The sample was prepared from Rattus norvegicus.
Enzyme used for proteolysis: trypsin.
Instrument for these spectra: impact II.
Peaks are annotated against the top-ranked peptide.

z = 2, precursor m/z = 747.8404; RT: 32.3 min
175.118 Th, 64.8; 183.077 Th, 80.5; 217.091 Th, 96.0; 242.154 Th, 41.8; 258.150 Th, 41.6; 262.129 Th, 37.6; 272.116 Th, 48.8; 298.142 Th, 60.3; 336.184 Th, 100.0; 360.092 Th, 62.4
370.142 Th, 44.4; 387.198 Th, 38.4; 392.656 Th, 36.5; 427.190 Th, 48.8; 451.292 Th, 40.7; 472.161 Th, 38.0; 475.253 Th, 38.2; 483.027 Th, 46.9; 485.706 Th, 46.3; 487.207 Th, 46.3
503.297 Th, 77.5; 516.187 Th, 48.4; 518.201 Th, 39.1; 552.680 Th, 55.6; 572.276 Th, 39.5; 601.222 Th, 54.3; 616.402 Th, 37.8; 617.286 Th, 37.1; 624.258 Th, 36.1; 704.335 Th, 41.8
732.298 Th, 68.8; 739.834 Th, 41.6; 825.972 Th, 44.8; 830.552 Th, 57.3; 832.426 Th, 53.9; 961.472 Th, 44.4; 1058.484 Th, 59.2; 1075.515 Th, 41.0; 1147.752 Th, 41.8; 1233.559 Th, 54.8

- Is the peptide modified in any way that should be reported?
  Yes, the peptide carries deamidation on N8.

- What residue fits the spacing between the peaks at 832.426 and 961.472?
  For a gap of 129.046, the match is glutamate (E), with residue mass 129.043.

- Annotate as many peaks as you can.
  y1 +R at 175.118 | y4 +TQV at 503.297 | y7 +DN[+0.9840]V at 832.426 | y8 +E at 961.472 | y9 +N at 1075.515 | y11 +SA at 1233.559 | y11 2+ at 617.286 | y9-NH3 at 1058.484

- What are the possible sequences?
  FNSANEDN[+0.9840]VTQVR
Confidence: fairly high

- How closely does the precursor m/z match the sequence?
  m/z (calc) = 747.8446; error = -5.6 ppm.

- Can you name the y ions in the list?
  y1, y4, y7, y8, y9 and y11.

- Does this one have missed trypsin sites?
  No, none.